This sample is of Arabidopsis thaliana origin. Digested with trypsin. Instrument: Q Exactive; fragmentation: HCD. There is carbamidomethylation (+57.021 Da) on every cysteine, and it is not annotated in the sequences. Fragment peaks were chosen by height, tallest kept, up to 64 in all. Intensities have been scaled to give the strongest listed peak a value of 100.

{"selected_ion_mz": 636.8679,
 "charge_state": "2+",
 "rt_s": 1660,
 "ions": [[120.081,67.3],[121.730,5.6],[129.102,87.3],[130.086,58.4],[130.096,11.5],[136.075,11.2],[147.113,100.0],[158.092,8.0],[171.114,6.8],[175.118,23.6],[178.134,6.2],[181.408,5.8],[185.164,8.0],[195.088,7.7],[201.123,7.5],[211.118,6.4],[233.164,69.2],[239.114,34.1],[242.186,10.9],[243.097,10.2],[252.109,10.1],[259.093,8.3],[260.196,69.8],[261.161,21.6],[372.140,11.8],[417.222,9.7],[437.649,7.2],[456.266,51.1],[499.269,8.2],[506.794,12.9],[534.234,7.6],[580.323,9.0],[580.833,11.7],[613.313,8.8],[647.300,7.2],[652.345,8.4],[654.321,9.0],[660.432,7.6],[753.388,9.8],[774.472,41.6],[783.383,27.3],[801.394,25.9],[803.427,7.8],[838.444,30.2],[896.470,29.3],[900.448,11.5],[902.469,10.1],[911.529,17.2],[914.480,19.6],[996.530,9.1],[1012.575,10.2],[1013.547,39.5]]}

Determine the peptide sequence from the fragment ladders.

Charge 2+ and m/z 636.8679 put the neutral mass of the precursor at 1271.721 Da.

y ladder, starting at 19.018 for water plus a proton, read from the C-terminus:
y1 147.113: +128.095 = K
y2 260.196: +113.083 = L/I
y? 660.432: +400.236 = an open gap
y? 774.472: +114.040 = N
y? 911.529: +137.057 = H
y? 1012.575: +101.046 = T
Final y -> MH+: 260.15 = a gap (could be F + L/I, in either order)

b series (read from the N-terminus; start 1.007, a proton):
b2 261.161: +260.154 = a gap (could be F + L/I, in either order)
b4 499.269: +238.108 = a gap (could be H + T, in either order)
b5 613.313: +114.044 = N
b7 801.394: +188.081 = a gap (could be G + M, or S + T, in either order)
b8 914.480: +113.086 = L/I
b9 1013.547: +99.067 = V
From the last b ion to the whole peptide (MH+, less water): 241.17 = a gap (could be K + L/I, in either order)

Reading, N- to C-terminus: <260.154>THN<188.081>LVLK (unresolved stretches are given as masses). Leu and Ile weigh the same, so both are written L.

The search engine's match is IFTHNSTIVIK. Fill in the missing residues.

The gap of 260.154 is IF, calculated 260.152.
The gap of 188.081 is ST, calculated 188.080.
Whole peptide: calculated 1271.724 Da, measured 1271.721.

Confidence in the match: 99%
Annotation: 147.113: y1 +K | 260.196: y2 +I | 660.432: y6 | 774.472: y7 +N | 911.529: y8 +H | 456.266: y8^2 | 1012.575: y9 +T | 506.794: y9^2 | 580.323: y10^2 +F | 261.161: b2 +IF | 499.269: b4 +TH | 613.313: b5 +N | 801.394: b7 +ST | 914.480: b8 +I | 1013.547: b9 +V | 129.102: y1-H2O | 130.086: y1-NH3 | 242.186: y2-H2O | 783.383: b7-H2O | 896.470: b8-H2O | 996.530: b9-NH3 | 233.164: a2 | 211.118: int. TH-CO | 239.114: int. TH | 252.109: int. HN | 120.081: immonium F